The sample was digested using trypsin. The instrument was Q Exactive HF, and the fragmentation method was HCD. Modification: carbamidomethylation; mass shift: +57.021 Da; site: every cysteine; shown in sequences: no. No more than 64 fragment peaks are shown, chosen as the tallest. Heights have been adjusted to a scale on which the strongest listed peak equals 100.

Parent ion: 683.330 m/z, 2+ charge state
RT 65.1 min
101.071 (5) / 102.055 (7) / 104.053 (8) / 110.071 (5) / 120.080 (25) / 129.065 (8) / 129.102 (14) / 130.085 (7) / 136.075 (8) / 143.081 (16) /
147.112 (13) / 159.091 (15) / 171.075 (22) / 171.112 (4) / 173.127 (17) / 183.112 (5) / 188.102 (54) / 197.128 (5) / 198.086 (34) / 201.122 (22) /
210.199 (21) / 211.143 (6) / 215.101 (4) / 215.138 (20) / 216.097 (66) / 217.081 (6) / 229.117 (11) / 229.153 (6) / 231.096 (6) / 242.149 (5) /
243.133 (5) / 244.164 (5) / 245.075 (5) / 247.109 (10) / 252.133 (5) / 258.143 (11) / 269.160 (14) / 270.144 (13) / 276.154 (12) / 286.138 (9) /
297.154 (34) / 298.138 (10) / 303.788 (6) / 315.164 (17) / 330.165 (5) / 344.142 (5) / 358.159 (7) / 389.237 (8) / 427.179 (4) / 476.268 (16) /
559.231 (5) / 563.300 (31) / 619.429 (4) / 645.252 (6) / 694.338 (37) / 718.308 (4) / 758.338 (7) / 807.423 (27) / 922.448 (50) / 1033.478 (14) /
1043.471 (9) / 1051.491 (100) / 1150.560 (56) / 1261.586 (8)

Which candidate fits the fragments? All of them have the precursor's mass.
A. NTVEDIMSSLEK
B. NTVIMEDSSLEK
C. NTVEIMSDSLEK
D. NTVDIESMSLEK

Choice A (NTVEDIMSSLEK).

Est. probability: 99%
Identified fragments:
E immonium	102.055
M immonium	104.053
y1-H2O	129.102
y1-NH3	130.085
y1	147.112
int. TV-CO	173.127
int. TV-H2O	183.112
a2	188.102
b2-H2O	198.086
int. TV	201.122
int. LE-CO	215.138
b2	216.097
int. ED-CO	217.081
int. VE	229.117
int. LE	243.133
int. ED	245.075
y2-H2O	258.143
y2	276.154
b3-H2O	297.154
b3-NH3	298.138
b3	315.164
int. TVE	330.165
int. VED	344.142
int. EDI	358.159
y3	389.237
b4-NH3	427.179
y4	476.268
b5	559.231
y5	563.300
y6	694.338
y7	807.423
y8	922.448
y9-H2O	1033.478
y9	1051.491
y10	1150.560